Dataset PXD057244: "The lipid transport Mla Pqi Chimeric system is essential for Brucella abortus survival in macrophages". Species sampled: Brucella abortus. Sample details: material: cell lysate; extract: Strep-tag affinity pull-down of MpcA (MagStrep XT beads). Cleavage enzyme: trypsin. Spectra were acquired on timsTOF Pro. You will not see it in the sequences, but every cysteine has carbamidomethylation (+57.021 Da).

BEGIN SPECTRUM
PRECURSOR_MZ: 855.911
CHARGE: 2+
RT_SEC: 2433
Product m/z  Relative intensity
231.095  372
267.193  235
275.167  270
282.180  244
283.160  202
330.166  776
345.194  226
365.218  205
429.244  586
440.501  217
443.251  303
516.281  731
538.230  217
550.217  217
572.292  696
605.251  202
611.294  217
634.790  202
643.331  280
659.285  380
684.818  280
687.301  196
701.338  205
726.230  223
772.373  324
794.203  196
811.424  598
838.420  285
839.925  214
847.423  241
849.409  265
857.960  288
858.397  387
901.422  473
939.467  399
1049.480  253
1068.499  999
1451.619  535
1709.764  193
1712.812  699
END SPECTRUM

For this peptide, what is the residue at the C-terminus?
Residue: lysine (K).

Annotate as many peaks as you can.
y2 at 275.167 | y4 at 429.244 | y5 at 516.281 | y8 at 939.467 | y9 at 1068.499 | y11²⁺ at 634.790 | b2 at 231.095 | b3 at 330.166 | b4 at 443.251 | b5 at 572.292 | b6 at 643.331 | b7 at 772.373 | b8 at 901.422

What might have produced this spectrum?
TEVLEAEEFFSPGQK
How sure: secure
Other candidates: none found

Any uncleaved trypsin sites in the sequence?
There are none.

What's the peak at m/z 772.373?
The ion b7 gives the peak at m/z 772.373; it corresponds to the first 7 residues (TEVLEAE), charge 1+.

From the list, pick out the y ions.
y2, y4, y5, y8, y9 and y11.